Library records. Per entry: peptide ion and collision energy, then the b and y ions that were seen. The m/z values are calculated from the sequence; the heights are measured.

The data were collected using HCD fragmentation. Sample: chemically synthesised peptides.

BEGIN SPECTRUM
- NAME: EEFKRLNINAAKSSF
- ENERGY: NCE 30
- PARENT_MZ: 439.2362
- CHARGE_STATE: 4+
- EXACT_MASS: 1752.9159
│ M/Z │ norm. int. │ Ion │
│ 166.086 │ 100 │ y1 │
│ 253.118 │ 7 │ y2 │
│ 259.092 │ 8 │ b2 │
│ 459.246 │ 12 │ b7(2+) │
│ 468.245 │ 47 │ y4 │
│ 515.788 │ 8 │ b8(2+) │
│ 539.282 │ 26 │ y5 │
│ 572.809 │ 16 │ b9(2+) │
│ 610.320 │ 13 │ y6 │
│ 643.846 │ 17 │ b11(2+) │
END SPECTRUM

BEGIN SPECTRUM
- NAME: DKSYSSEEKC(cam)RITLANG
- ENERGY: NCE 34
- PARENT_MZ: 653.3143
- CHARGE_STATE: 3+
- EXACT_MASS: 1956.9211
│ M/Z │ norm. int. │ Ion │
│ 190.082 │ 73 │ y2 │
│ 244.129 │ 100 │ b2 │
│ 261.119 │ 12 │ y3 │
│ 331.161 │ 37 │ b3 │
│ 494.225 │ 17 │ b4 │
│ 685.804 │ 14 │ b11(2+) │
│ 732.859 │ 12 │ y13(2+) │
│ 792.870 │ 22 │ b13(2+) │
│ 849.412 │ 38 │ b14(2+) │
│ 857.907 │ 15 │ y15(2+) │
│ 884.930 │ 19 │ b15(2+) │
│ 904.467 │ 23 │ y8 │
│ 1161.604 │ 13 │ y10 │
END SPECTRUM

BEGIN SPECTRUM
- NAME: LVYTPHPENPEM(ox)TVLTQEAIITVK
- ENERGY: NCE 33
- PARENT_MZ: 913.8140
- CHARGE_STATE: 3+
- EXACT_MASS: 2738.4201
│ M/Z │ norm. int. │ Ion │
│ 147.113 │ 27 │ y1 │
│ 213.160 │ 57 │ b2 │
│ 246.181 │ 13 │ y2 │
│ 347.229 │ 47 │ y3 │
│ 376.223 │ 17 │ b3 │
│ 460.313 │ 46 │ y4 │
│ 477.271 │ 7 │ b4 │
│ 501.795 │ 5 │ y9(2+) │
│ 526.264 │ 6 │ b9(2+) │
│ 573.397 │ 16 │ y5 │
│ 639.312 │ 13 │ b11(2+) │
│ 644.434 │ 25 │ y6 │
│ 711.382 │ 22 │ b6 │
│ 712.829 │ 12 │ b12(2+) │
│ 763.353 │ 8 │ b13(2+) │
│ 773.477 │ 17 │ y7 │
│ 901.535 │ 40 │ y8 │
│ 1002.583 │ 98 │ y9 │
│ 1051.521 │ 53 │ b9 │
│ 1115.667 │ 100 │ y10 │
│ 1214.735 │ 15 │ y11 │
│ 1264.141 │ 8 │ y22(2+) │
│ 1277.616 │ 33 │ b11 │
│ 1315.783 │ 10 │ y12 │
│ 1424.651 │ 5 │ b12 │
│ 1525.699 │ 6 │ b13 │
END SPECTRUM

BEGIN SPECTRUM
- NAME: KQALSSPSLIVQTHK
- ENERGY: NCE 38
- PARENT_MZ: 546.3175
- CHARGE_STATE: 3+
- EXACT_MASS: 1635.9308
│ M/Z │ norm. int. │ Ion │
│ 110.071 │ 100 │ Imm-H │
│ 147.113 │ 41 │ y1 │
│ 257.161 │ 4 │ b2 │
│ 284.172 │ 11 │ y2 │
│ 385.219 │ 10 │ y3 │
│ 513.278 │ 6 │ y4 │
│ 612.346 │ 14 │ y5 │
│ 615.346 │ 10 │ b6 │
│ 725.430 │ 6 │ y6 │
│ 799.431 │ 6 │ b8 │
│ 912.515 │ 3 │ b9 │
│ 925.547 │ 3 │ y8 │
END SPECTRUM

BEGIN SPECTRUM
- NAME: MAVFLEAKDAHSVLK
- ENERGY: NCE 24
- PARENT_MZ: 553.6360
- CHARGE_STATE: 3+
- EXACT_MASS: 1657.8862
│ M/Z │ norm. int. │ Ion │
│ 147.113 │ 23 │ y1 │
│ 203.085 │ 40 │ b2 │
│ 302.153 │ 14 │ b3 │
│ 327.700 │ 6 │ y6(2+) │
│ 445.744 │ 4 │ b8(2+) │
│ 449.261 │ 3 │ y8(2+) │
│ 484.780 │ 10 │ y9(2+) │
│ 549.301 │ 17 │ y10(2+) │
│ 562.306 │ 4 │ b5 │
│ 605.843 │ 20 │ y11(2+) │
│ 679.377 │ 66 │ y12(2+) │
│ 691.348 │ 19 │ b6 │
│ 700.356 │ 19 │ b13(2+) │
│ 728.912 │ 100 │ y13(2+) │
│ 756.898 │ 5 │ b14(2+) │
│ 764.430 │ 71 │ y14(2+) │
│ 769.420 │ 5 │ y7 │
│ 890.480 │ 14 │ b8 │
END SPECTRUM

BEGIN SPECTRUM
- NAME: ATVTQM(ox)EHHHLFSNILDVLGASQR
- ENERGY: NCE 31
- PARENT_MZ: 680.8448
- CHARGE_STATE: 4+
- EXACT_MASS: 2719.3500
│ M/Z │ norm. int. │ Ion │
│ 173.092 │ 3 │ b2 │
│ 175.119 │ 6 │ y1 │
│ 272.160 │ 1 │ b3 │
│ 303.178 │ 2 │ y2 │
│ 316.180 │ 3 │ y6(2+) │
│ 365.714 │ 1 │ y7(2+) │
│ 390.210 │ 7 │ y3 │
│ 461.247 │ 11 │ y4 │
│ 518.268 │ 100 │ y5 │
│ 550.588 │ 1 │ b14(3+) │
│ 588.283 │ 1 │ b15(3+) │
│ 594.764 │ 2 │ b10(2+) │
│ 631.352 │ 32 │ y6 │
│ 651.306 │ 4 │ b11(2+) │
│ 664.320 │ 1 │ b17(3+) │
│ 724.841 │ 6 │ b12(2+) │
│ 730.421 │ 6 │ y7 │
│ 768.357 │ 3 │ b13(2+) │
│ 825.378 │ 45 │ b14(2+) │
│ 835.455 │ 1 │ y15(2+) │
│ 845.448 │ 19 │ y8 │
│ 881.920 │ 30 │ b15(2+) │
│ 938.462 │ 5 │ b16(2+) │
│ 958.532 │ 2 │ y9 │
│ 972.514 │ 1 │ y17(2+) │
│ 995.976 │ 47 │ b17(2+) │
│ 1045.510 │ 7 │ b18(2+) │
│ 1051.463 │ 1 │ b9 │
│ 1188.521 │ 2 │ b10 │
│ 1301.606 │ 2 │ b11 │
│ 1448.674 │ 1 │ b12 │
END SPECTRUM

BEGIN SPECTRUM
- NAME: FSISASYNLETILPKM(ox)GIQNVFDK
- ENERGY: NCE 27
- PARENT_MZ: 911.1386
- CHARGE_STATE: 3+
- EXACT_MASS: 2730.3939
│ M/Z │ norm. int. │ Ion │
│ 147.113 │ 14 │ y1 │
│ 235.108 │ 100 │ b2 │
│ 262.140 │ 13 │ y2 │
│ 409.208 │ 38 │ y3 │
│ 435.224 │ 24 │ b4 │
│ 506.261 │ 7 │ b5 │
│ 508.277 │ 7 │ y4 │
│ 593.293 │ 6 │ b6 │
│ 646.837 │ 37 │ y11(2+) │
│ 703.379 │ 28 │ y12(2+) │
│ 750.378 │ 18 │ y6 │
│ 759.921 │ 8 │ y13(2+) │
│ 810.445 │ 7 │ y14(2+) │
│ 874.966 │ 16 │ y15(2+) │
│ 906.466 │ 43 │ b16(2+) │
│ 920.484 │ 11 │ y8 │
│ 931.508 │ 11 │ y16(2+) │
│ 988.530 │ 38 │ y17(2+) │
│ 1055.548 │ 8 │ b19(2+) │
│ 1067.519 │ 11 │ y9 │
│ 1070.061 │ 39 │ y18(2+) │
│ 1113.577 │ 56 │ y19(2+) │
│ 1149.096 │ 40 │ y20(2+) │
│ 1162.104 │ 16 │ b21(2+) │
│ 1192.612 │ 81 │ y21(2+) │
│ 1249.154 │ 9 │ y22(2+) │
│ 1292.667 │ 91 │ y11 │
│ 1292.670 │ 91 │ y23(2+) │
│ 1293.151 │ 25 │ b23(2+) │
│ 1405.751 │ 36 │ y12 │
│ 1518.835 │ 10 │ y13 │
│ 1619.883 │ 10 │ y14 │
END SPECTRUM

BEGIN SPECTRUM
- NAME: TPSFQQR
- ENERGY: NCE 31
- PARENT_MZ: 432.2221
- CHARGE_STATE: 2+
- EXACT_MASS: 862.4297
│ M/Z │ norm. int. │ Ion │
│ 175.119 │ 51 │ y1 │
│ 199.108 │ 40 │ b2 │
│ 286.140 │ 8 │ b3 │
│ 303.178 │ 16 │ y2 │
│ 381.698 │ 100 │ y6(2+) │
│ 431.236 │ 21 │ y3 │
│ 578.305 │ 34 │ y4 │
│ 665.337 │ 77 │ y5 │
│ 762.389 │ 24 │ y6 │
END SPECTRUM

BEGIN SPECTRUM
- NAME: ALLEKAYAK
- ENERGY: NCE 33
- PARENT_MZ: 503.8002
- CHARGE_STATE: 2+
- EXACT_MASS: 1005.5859
│ M/Z │ norm. int. │ Ion │
│ 147.113 │ 41 │ y1 │
│ 185.128 │ 100 │ b2 │
│ 218.150 │ 28 │ y2 │
│ 290.676 │ 3 │ y5(2+) │
│ 298.213 │ 17 │ b3 │
│ 355.198 │ 4 │ y6(2+) │
│ 381.213 │ 39 │ y3 │
│ 395.229 │ 1 │ b7(2+) │
│ 411.740 │ 84 │ y7(2+) │
│ 427.255 │ 6 │ b4 │
│ 452.250 │ 51 │ y4 │
│ 468.282 │ 46 │ y8(2+) │
│ 555.350 │ 4 │ b5 │
│ 580.345 │ 52 │ y5 │
│ 626.387 │ 9 │ b6 │
│ 709.388 │ 73 │ y6 │
│ 789.451 │ 6 │ b7 │
│ 822.472 │ 95 │ y7 │
│ 860.488 │ 3 │ b8 │
│ 935.556 │ 4 │ y8 │
END SPECTRUM